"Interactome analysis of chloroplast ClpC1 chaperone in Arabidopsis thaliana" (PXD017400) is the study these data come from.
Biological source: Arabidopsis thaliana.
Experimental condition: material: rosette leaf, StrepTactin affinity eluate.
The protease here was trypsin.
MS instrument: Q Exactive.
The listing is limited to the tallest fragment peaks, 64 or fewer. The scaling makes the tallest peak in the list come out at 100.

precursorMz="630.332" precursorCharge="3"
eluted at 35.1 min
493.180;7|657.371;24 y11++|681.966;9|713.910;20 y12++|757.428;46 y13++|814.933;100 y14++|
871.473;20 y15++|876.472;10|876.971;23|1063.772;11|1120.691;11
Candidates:
- M(+15.99)LDSIVTLVSRPEQER (90%)
Modifications: oxidation on M1 | Chemical formula: C79H137N23O28S | Cleavages seen: 5 of 15 | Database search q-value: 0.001 | Neutral mass: 1887.974 Da | Stretches of unproven order: V6-R16